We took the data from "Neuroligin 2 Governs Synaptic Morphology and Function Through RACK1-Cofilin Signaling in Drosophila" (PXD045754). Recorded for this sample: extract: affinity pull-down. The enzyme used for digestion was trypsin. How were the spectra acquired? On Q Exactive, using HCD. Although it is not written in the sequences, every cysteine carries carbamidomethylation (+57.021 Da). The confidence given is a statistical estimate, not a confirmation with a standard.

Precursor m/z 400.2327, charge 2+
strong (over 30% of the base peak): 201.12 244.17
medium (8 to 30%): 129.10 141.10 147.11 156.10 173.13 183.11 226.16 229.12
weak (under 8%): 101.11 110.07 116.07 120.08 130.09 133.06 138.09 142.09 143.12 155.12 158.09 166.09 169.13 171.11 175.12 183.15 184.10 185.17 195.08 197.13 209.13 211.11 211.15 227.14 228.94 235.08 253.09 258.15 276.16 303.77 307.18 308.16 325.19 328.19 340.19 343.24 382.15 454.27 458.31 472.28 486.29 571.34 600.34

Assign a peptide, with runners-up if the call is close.
DIVEVPK
Confidence: 0.99

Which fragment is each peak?
147.11 [y1], 244.17 [y2], 343.24 [y3], 472.28 [y4], 571.34 [y5], 229.12 [b2], 328.19 [b3], 129.10 [y1-18], 130.09 [y1-17], 226.16 [y2-18], 227.14 [y2-17], 454.27 [y4-18], 211.11 [b2-18], 201.12 [a2], 169.13 [internal-VP-28], 197.13 [internal-VP], 101.11 [immonium K]

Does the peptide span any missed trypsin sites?
No site was missed.

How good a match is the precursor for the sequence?
The expected m/z is 400.2316, making the error +2.7 ppm.

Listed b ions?
b2 and b3.

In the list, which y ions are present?
y1, y2, y3, y4 and y5.